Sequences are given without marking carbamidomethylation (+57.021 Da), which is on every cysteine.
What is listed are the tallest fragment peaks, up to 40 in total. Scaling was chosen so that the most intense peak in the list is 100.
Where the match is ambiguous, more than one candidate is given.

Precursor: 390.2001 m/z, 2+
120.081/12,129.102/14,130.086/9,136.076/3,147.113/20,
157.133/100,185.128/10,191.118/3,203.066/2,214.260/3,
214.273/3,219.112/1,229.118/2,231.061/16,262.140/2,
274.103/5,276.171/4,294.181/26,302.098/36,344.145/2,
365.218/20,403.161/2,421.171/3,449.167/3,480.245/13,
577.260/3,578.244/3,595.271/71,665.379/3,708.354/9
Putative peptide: AIDDAFK
Posterior probability: 0.99
Elemental formula: C35H54N8O12
Monoisotopic mass: 778.3861 Da
Precursor mass error: -0.6 ppm
Cleavages seen: 6 of 6
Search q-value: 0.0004
Protein: Small ribosomal subunit protein uS5 (rpsE, B9L6L6)
Precursor neutral mass: 778.386 Da
Order taken from the database: none
Peak identities:
y1 147.113
y2 294.181
y3 365.218
y4 480.245
y5 595.271
y6 708.354
b2 185.128
y1-H2O 129.102
y1-NH3 130.086
y2-H2O 276.171
y5-H2O 577.260
y5-NH3 578.244
a2 157.133
int(AF-CO) 191.118
int(DD-CO) 203.066
int(AF) 219.112
int(ID) 229.118
int(DD) 231.061
int(DDA) 302.098
int(IDD) 344.145
int(DDAF) 449.167
imm(F) 120.081

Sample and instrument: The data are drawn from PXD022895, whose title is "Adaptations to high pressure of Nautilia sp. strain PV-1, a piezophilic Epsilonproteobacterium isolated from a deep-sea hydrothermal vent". Sampled organism(s): Nautilia sp. PV-1. Sample conditions: strain: PV-1; material: cells; genome: NZ_CP026530. The proteins had been digested by trypsin. Instrument = Q Exactive HF.